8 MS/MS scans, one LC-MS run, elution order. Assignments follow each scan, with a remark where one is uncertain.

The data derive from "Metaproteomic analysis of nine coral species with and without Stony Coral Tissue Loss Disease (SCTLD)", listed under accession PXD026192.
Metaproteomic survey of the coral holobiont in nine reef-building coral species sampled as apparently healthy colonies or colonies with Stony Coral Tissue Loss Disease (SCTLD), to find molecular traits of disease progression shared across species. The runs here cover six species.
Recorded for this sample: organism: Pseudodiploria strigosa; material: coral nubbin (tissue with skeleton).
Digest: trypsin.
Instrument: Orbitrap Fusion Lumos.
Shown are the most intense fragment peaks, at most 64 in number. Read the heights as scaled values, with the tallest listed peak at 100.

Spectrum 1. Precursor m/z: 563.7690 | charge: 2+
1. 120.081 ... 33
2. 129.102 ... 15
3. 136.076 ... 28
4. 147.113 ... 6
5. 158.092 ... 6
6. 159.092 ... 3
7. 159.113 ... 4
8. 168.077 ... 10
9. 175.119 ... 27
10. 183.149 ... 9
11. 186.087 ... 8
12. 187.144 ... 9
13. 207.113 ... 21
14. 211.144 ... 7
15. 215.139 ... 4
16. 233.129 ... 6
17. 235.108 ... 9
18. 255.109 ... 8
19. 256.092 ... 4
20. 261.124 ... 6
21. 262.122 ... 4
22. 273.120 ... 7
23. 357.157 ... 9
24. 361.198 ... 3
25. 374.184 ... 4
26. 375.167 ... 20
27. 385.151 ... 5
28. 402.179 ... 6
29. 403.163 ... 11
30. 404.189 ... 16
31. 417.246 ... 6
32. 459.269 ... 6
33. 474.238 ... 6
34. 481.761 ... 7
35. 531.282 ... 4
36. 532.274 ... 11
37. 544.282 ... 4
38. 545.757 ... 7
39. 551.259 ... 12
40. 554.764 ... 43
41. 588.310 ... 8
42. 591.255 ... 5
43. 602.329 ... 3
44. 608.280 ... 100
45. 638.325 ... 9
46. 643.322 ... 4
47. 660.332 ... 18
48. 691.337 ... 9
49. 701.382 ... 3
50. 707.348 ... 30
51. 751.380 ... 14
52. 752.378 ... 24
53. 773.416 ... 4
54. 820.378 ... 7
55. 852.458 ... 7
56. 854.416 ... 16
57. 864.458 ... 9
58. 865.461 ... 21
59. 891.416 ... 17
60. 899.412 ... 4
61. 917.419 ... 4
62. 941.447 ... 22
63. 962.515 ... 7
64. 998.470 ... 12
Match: AYAEAQMWR as its M+1 isotope
Confidence: moderate
Peak identities: 175.119 [y1], 361.198 [y2], 691.337 [y5], 820.378 [y6], 891.416 [y7], 235.108 [b2], 158.092 [y1-NH3], 402.179 [y6-NH3++], 207.113 [a2], 136.076 [imm(Y)], 159.092 [imm(W)]

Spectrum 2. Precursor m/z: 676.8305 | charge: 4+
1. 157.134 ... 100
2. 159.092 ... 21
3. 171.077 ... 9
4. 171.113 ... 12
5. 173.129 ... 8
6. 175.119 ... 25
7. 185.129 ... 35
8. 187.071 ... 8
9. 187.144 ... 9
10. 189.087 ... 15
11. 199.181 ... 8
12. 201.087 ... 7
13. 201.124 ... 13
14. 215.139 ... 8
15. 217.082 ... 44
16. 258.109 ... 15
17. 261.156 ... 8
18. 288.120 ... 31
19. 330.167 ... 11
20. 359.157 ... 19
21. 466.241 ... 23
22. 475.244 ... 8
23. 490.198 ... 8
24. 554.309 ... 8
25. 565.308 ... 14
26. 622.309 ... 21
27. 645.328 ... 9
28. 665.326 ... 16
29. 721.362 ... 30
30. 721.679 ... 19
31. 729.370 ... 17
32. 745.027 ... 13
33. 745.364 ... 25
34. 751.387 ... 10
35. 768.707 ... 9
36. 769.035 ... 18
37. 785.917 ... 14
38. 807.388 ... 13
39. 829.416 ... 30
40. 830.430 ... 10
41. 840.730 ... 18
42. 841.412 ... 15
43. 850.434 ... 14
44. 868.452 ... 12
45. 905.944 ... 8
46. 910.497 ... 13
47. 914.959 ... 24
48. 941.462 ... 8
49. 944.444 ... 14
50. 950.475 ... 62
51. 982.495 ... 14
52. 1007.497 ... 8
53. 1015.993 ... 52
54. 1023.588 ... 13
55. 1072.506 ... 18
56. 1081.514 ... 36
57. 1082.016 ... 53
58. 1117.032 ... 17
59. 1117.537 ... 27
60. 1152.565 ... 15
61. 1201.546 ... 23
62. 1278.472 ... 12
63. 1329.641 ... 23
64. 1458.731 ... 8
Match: AITDAAMMAEELKKEQDTSAH(ox)LER
Confidence: low
Peak identities: 175.119 [y1], 829.416 [y7], 944.444 [y8], 1072.506 [y9], 1201.546 [y10], 1329.641 [y11], 665.326 [y11++], 729.370 [y12++], 785.917 [y13++], 850.434 [y14++], 914.959 [y15++], 950.475 [y16++], 1015.993 [y17++], 1081.514 [y18++], 1117.032 [y19++], 745.027 [y19+++], 1152.565 [y20++], 768.707 [y20+++], 840.730 [y22+++], 185.129 [b2], 905.944 [y15-H2O++], 941.462 [y16-H2O++], 157.134 [a2], 171.077 [internal TS-H2O], 187.071 [internal DA], 187.144 [internal IT-CO], 189.087 [internal TS], 201.087 [internal AE], 215.139 [internal IT], 217.082 [internal TD], 258.109 [internal EQ], 288.120 [internal TDA], 330.167 [internal ITD], 359.157 [internal TDAA], 745.364 [y19+++ 13C], 769.035 [y20+++ 13C], 1082.016 [y18++ 13C], 1117.537 [y19++ 13C]

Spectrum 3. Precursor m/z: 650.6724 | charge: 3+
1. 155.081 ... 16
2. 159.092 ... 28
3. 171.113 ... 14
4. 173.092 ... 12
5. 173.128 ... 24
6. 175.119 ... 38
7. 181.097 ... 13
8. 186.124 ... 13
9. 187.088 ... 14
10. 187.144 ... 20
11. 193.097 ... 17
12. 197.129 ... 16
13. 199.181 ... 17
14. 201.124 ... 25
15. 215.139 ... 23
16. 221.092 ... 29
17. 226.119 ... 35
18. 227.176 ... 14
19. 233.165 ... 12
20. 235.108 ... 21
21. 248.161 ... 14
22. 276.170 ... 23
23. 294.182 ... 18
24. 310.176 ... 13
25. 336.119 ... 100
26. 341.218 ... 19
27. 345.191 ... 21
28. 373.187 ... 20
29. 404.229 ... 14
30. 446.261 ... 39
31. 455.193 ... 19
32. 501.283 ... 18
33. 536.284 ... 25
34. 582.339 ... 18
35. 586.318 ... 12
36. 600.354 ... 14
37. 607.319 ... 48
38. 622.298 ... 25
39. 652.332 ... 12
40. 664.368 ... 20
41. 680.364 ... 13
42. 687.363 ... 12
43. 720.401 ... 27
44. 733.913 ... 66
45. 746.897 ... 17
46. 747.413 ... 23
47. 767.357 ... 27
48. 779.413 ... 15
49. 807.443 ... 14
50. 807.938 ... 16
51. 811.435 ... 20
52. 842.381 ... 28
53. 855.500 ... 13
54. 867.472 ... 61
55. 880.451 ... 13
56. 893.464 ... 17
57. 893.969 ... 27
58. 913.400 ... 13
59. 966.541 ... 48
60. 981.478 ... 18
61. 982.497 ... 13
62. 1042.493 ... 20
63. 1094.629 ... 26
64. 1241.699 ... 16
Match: YGDFPGAFKVFIANQFK as its M+1 isotope
Confidence: very high
Peak identities: 294.182 [y2], 536.284 [y4], 607.319 [y5], 720.401 [y6], 867.472 [y7], 966.541 [y8], 1094.629 [y9], 1241.699 [y10], 733.913 [y13++], 807.443 [y14++], 893.464 [y16++], 221.092 [b2], 336.119 [b3], 276.170 [y2-H2O], 404.229 [y3-H2O], 193.097 [a2], 226.119 [internal PGA], 373.187 [internal FPGA], 501.283 [internal PGAFK], 600.354 [internal PGAFKV], 807.938 [y14++ 13C], 893.969 [y16++ 13C]

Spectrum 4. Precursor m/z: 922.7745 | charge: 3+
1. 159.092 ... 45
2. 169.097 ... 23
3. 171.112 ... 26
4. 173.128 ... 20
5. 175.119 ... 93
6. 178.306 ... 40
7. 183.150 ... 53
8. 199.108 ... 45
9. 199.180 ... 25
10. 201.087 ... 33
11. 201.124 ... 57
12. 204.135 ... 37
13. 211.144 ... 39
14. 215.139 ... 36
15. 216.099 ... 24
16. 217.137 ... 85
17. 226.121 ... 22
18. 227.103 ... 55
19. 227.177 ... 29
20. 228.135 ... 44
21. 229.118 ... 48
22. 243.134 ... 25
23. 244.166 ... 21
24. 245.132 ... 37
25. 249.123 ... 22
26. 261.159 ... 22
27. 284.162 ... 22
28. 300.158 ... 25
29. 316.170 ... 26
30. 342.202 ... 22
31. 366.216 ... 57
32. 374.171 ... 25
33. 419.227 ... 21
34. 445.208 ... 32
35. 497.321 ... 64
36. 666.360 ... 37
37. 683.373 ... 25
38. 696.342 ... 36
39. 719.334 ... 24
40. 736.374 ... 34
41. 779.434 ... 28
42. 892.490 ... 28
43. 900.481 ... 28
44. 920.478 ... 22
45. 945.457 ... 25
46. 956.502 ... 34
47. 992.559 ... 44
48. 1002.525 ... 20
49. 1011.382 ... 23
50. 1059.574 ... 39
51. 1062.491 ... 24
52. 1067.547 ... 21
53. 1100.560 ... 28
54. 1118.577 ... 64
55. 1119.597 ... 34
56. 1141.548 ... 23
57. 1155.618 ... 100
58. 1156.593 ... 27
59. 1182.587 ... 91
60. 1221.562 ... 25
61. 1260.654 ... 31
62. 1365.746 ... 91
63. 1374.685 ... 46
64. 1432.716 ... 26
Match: MIAEVDTTNSGTISYPEFLTM(ox)MLGK as its M+1 isotope
Confidence: low
Close rivals: MIAEVDTTNSGTISYPEFLTMM(ox)LGK as its M+1 isotope, very low; MIAEVDTTN(deam)SGTISYPEFLTM(ox)MLGK, very low
Peak identities for the leading candidate: 204.135 [y2], 696.342 [y6], 956.502 [y8], 1182.587 [y10], 245.132 [b2], 316.170 [b3], 445.208 [b4], 1062.491 [b10], 1067.547 [y9-H2O], 217.137 [a2]

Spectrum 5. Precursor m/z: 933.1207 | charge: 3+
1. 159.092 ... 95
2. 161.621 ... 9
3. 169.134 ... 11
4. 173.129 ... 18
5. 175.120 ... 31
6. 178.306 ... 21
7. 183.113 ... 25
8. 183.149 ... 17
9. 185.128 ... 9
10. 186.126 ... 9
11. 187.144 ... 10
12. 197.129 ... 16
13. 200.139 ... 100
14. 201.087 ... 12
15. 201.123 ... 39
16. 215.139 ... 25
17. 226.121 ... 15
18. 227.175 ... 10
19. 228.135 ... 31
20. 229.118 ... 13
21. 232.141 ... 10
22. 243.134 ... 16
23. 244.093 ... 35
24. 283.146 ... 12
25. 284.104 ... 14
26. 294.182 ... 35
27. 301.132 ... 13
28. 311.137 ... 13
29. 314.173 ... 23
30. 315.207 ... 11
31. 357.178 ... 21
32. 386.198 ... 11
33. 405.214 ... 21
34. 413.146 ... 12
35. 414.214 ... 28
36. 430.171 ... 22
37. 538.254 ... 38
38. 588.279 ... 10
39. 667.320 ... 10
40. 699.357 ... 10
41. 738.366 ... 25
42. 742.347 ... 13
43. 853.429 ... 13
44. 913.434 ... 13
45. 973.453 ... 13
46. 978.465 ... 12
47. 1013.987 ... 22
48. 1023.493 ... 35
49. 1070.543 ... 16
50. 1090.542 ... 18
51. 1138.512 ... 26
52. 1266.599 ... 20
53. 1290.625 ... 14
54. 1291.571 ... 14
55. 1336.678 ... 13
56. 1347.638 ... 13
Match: NLWNEIAELADFNKDGEVTVDEFK as its M+1 isotope
Confidence: high
Peak identities: 294.182 [y2], 538.254 [y4], 738.366 [y6], 1023.493 [y9], 1138.512 [y10], 1266.599 [y11], 978.465 [y17++], 1013.987 [y18++], 1070.543 [y19++], 228.135 [b2], 414.214 [b3], 405.214 [y3-H2O], 200.139 [a2], 173.129 [internal VT-CO], 183.113 [internal VT-H2O], 185.128 [internal IA], 201.087 [internal AE], 201.123 [internal VT], 215.139 [internal EI-CO], 229.118 [internal EV], 243.134 [internal EI], 244.093 [internal NE], 301.132 [internal WN], 314.173 [internal EIA], 357.178 [internal NEI], 430.171 [internal WNE], 159.092 [imm(W)]

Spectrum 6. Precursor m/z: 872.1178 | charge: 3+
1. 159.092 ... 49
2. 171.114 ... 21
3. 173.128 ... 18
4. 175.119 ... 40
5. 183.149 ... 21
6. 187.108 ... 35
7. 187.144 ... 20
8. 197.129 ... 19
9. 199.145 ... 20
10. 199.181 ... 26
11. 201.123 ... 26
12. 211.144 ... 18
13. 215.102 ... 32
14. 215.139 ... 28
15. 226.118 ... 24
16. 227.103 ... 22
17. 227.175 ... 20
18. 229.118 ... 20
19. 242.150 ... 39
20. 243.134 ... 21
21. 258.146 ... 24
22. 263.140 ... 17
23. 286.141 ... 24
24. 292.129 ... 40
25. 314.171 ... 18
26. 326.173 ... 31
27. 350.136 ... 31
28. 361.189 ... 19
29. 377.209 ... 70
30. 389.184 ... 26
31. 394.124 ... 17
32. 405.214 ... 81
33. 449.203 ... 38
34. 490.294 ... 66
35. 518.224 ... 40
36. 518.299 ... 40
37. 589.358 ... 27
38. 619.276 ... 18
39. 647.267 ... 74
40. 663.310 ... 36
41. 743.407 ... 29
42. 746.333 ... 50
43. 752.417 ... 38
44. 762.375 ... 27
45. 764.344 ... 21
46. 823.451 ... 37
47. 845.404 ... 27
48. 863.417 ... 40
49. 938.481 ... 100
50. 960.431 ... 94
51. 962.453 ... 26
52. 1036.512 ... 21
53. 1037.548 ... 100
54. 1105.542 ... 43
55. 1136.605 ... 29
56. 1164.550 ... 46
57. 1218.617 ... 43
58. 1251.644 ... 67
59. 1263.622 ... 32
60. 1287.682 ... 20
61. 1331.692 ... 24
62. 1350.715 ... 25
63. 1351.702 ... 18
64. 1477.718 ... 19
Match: IGAYLPGAYEEVVDVVDAYVLTEK as its M+1 isotope
Confidence: very high
Peak identities: 377.209 [y3], 490.294 [y4], 589.358 [y5], 752.417 [y6], 823.451 [y7], 938.481 [y8], 1037.548 [y9], 1136.605 [y10], 1251.644 [y11], 1350.715 [y12], 171.114 [b2], 242.150 [b3], 405.214 [b4], 518.299 [b5], 743.407 [b8], 1164.550 [b11], 1263.622 [b12], 1477.718 [b14], 258.146 [y2-H2O], 226.118 [internal PGA], 286.141 [internal VDA], 292.129 [internal GAY], 314.171 [internal VVD], 350.136 [internal DAY], 389.184 [internal PGAY], 449.203 [internal VDAY], 518.224 [internal PGAYE], 647.267 [internal PGAYEE]

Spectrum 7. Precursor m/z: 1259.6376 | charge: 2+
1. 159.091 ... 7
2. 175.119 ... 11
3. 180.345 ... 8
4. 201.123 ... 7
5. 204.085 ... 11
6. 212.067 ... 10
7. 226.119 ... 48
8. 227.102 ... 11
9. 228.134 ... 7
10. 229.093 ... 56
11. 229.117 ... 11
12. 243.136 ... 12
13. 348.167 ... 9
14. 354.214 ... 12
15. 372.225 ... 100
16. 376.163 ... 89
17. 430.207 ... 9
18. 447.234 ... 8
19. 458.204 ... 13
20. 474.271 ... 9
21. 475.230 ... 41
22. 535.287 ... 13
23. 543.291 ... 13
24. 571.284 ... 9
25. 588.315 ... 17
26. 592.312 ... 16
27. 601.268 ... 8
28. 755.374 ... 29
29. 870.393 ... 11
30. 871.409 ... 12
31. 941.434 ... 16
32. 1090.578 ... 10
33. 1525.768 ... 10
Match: NNFVLIYELLDEIADYGYPQK as its M+1 isotope
Confidence: very high
Peak identities: 372.225 [y3], 535.287 [y4], 592.312 [y5], 755.374 [y6], 870.393 [y7], 941.434 [y8], 229.093 [b2], 376.163 [b3], 475.230 [b4], 588.315 [b5], 354.214 [y3-H2O], 212.067 [b2-NH3], 458.204 [b4-NH3], 571.284 [b5-NH3], 348.167 [a3], 447.234 [a4], 201.123 [internal LD-CO], 226.119 [internal PQ], 229.117 [internal LD], 243.136 [internal EL], 474.271 [internal NFVL]

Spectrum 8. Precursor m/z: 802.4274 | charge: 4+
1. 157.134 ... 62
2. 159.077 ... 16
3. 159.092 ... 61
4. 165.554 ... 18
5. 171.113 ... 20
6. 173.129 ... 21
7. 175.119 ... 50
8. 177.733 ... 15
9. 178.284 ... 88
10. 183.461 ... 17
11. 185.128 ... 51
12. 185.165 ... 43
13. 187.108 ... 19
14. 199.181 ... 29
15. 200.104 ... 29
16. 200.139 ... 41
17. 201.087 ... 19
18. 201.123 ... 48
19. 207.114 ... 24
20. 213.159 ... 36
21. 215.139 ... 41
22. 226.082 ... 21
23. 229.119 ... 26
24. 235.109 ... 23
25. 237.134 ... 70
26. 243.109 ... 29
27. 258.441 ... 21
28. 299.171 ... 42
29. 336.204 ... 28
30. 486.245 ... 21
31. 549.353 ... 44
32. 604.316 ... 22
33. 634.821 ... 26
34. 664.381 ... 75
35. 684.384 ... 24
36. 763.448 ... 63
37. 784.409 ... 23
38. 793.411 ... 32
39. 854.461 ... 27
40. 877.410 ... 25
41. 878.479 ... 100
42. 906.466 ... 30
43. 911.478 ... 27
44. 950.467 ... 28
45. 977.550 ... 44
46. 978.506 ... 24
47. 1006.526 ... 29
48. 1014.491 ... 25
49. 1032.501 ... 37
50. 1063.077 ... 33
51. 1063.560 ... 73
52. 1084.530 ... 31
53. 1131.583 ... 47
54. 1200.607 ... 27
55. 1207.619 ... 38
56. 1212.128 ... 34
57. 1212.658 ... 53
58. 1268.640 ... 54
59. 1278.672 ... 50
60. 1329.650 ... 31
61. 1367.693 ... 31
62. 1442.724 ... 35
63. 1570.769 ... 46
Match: LANQQN(deam)IAQVLAELKEYATEVDVDFVRK as its M+1 isotope
Confidence: very low
Close rivals: LANQQNIAQVLAELKEYATEVDVDFVRK as its M+2 isotope, very low; LANQQNIAQ(deam)VLAELKEYATEVDVDFVRK as its M+1 isotope, very low; LANQQ(deam)NIAQVLAELKEYATEVDVDFVRK as its M+1 isotope, very low
Peak identities for the leading candidate: 549.353 [y4], 664.381 [y5], 763.448 [y6], 878.479 [y7], 977.550 [y8], 1207.619 [y10], 604.316 [y10++], 1278.672 [y11], 1570.769 [y13], 906.466 [y15++], 1006.526 [y17++], 1063.077 [y18++], 1212.128 [y21++], 185.128 [b2], 299.171 [b3], 1063.560 [b10-H2O], 157.134 [a2]